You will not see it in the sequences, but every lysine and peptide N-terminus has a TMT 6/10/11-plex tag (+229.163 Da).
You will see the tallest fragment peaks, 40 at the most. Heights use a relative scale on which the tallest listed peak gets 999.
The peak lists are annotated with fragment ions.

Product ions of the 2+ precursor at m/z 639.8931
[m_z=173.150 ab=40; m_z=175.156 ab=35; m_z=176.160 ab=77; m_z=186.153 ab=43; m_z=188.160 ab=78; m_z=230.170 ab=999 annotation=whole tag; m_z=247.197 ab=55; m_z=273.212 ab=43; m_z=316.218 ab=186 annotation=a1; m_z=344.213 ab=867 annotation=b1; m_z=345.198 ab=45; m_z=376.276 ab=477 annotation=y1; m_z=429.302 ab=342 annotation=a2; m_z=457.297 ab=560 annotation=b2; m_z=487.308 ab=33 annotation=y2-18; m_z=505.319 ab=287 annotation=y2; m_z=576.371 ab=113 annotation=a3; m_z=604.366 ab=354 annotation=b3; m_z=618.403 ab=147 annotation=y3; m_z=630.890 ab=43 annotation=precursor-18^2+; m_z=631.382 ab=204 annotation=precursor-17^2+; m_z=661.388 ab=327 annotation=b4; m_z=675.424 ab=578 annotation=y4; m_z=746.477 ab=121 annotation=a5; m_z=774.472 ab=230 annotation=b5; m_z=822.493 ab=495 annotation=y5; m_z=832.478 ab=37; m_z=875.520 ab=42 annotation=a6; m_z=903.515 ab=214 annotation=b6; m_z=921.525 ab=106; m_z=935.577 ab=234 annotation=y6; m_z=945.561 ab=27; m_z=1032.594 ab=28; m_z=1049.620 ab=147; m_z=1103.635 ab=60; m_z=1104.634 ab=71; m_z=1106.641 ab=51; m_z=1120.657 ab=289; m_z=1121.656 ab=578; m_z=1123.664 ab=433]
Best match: NLFGLEK - 99%
Mods: only the fixed ones; Intensity explained: 75%; Bonds covered: 6 of 6; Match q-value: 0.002; Protein match: Phosphotransferase (Hex-C, Q9GTU5); Position in protein: 351-357; Organism: Drosophila melanogaster; Precursor neutral mass: 1277.772 Da; Order taken from the database: none

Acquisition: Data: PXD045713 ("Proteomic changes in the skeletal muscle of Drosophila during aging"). Derived from Drosophila melanogaster. Recorded for this sample: run type: fraction series; strain: w1118; material: thorax (skeletal muscle), male; mixed conditions: age 1 week and 8 weeks; fraction: 10. Digestion: trypsin. The measurements used Orbitrap Fusion as the mass spectrometer and HCD for fragmentation.